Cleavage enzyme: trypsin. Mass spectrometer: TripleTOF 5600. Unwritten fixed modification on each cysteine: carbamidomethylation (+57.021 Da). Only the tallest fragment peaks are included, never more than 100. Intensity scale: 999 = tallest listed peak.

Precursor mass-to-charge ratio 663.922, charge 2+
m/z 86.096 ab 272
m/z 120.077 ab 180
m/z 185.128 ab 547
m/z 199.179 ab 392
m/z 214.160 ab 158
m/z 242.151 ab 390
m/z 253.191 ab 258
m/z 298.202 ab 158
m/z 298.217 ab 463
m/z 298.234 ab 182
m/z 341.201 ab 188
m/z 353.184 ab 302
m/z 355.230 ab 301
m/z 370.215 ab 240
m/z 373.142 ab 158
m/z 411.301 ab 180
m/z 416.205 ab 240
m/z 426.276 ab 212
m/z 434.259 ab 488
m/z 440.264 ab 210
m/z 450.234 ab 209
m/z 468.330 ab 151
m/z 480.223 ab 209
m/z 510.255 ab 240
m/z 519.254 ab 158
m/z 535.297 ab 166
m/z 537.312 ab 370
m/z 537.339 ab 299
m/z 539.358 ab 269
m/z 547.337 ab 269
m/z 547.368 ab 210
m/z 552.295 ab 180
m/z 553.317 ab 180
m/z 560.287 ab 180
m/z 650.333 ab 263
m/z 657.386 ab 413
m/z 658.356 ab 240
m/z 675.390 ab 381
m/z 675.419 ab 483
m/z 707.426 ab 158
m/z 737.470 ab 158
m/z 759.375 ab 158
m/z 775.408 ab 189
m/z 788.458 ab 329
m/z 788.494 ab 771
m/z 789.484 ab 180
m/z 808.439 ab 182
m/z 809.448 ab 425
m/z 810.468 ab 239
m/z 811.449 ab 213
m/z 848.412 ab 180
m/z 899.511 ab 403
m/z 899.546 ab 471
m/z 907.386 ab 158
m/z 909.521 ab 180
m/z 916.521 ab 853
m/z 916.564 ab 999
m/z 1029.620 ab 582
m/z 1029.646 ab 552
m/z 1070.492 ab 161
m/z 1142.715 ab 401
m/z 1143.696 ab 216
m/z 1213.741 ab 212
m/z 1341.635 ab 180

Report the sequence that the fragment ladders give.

For precursor m/z 663.922 and charge 2+: neutral mass 1325.829 Da.

y ladder, read from the C-terminal end, beginning with water plus a proton (19.018):
y(n) 434.259: +415.241 = residues left unassigned
y(n) 547.337: +113.078 = L/I
y(n) 675.390: +128.053 = Q
y(n) 1029.620: +354.230 = residues left unassigned
y(n) 1142.715: +113.095 = L/I
y(n) 1213.741: +71.026 = A
Taking the last y ion from MH+ leaves 113.10 = L/I

b ladder, starting at 1.007 for a proton, read from the N-terminus:
b2 185.128: +184.121 = a gap that fits A + L/I (order open)
b3 298.217: +113.089 = L/I
b4 411.301: +113.084 = L/I
b5 539.358: +128.057 = Q

Given the precursor mass, the b ion at 539.358 and the y ion at 675.390 break bonds that are 113.10 apart: L/I

These singly charged ions give only part of the sequence: LALLQLQL[415.241 Da]. Read L as L or I.

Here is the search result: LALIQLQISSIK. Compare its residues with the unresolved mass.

SSIK weighs 415.243, for the gap of 415.241.
Peptide mass: 1325.828 Da (calculated).

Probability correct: 0.99
Marked peaks: immonium L/I at 86.096, b2 at 185.128, b3 at 298.217, b4 at 411.301, y4 at 434.259, b5 at 539.358, y5 at 547.337, y6-H2O at 657.386, y6 at 675.390, y7 at 788.494, y8-NH3 at 899.511, y8 at 916.564, y9 at 1029.620, y10 at 1142.715, y11 at 1213.741